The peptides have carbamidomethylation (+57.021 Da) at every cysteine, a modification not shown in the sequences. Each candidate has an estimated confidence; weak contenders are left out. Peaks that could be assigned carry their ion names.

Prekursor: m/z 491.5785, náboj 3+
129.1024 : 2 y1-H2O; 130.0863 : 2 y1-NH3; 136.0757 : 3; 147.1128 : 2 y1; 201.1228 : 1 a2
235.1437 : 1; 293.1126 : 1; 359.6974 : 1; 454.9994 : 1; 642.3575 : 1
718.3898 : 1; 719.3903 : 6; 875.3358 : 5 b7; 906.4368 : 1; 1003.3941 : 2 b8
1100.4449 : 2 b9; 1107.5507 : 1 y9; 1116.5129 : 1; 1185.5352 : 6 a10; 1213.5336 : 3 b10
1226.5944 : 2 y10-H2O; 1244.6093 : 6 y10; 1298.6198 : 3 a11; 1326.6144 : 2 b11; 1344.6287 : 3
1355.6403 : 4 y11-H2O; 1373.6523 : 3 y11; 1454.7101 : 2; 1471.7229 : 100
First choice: VEHWGLDQPLLK plus a calcium ion in place of two protons (+37.947 Da), site not determined, good
Source protein: HLA class II histocompatibility antigen, DP alpha 1 chain (HLA-DPA1, P20036)
Location: 196-207
Observed mass: 1471.714 Da

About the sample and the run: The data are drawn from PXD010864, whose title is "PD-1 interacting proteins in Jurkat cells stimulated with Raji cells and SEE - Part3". The sample was sourced from Homo sapiens. Conditions of this sample: strain: Jurkat T cells with Raji B cells; material: cell lysate; extract: Strep-Tactin affinity purification of PD-1 complexes. Cleaved with trypsin. The experiment used Orbitrap Fusion Lumos as its mass spectrometer. Multiply charged fragments may be listed at their singly charged m/z, since the data were charge-deconvoluted.